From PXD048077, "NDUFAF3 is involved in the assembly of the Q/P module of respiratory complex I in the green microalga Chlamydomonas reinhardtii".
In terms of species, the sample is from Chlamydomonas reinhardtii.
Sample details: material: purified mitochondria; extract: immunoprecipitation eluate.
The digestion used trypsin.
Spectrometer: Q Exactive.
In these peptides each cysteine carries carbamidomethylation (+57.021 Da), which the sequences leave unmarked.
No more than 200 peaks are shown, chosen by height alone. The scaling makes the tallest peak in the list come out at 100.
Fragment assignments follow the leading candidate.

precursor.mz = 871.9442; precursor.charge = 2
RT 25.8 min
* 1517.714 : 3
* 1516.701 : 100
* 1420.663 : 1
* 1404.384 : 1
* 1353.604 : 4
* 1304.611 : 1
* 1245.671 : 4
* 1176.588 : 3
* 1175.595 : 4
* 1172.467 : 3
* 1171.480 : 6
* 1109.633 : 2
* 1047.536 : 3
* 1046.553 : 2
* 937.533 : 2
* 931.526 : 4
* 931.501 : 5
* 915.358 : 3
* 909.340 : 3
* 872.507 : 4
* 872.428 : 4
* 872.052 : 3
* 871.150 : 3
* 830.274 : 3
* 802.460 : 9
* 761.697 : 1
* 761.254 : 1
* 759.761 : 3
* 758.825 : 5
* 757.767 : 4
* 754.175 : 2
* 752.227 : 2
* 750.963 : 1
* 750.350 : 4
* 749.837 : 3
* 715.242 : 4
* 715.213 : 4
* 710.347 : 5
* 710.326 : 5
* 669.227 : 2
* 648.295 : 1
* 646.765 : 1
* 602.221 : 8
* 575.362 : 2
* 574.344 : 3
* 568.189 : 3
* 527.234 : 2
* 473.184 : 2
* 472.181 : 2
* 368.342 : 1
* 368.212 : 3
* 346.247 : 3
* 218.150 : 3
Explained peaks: 218.15 is y2 +AK, 346.25 is y3 +K, 802.46 is y7, 931.50 is y8 +E, 1046.55 is y9 +D, 1175.60 is y10 +E, 1304.61 is y11 +E, 710.33 is y12++ +D, 1516.70 is y13 +P, 749.84 is y13-H2O++, 750.35 is y13-NH3++, 473.18 is internal DEDL, 715.24 is internal PDEEDE, 1176.59 is y10 13C, 1517.71 is y13 13C
What it could be:
#1 LIPDEEDEDLVEKAK (99%)
Modified residues: none
Chemical formula: C75H123N17O30
Precursor mass error: +6.7 ppm
Share of listed intensity explained: 58%
Backbone bonds with an ion: 9 of 14
Protein: Maintenance of Photosystem II under High light 2 C-terminal domain-containing protein (CHLRE_06g256250v5, A8HY43)
Residues: 51-65
Neutral mass: 1741.874 Da
Peptide ends: one end was not made by the enzyme
Order not fixed by the main ion series: D9-E12, A14-K15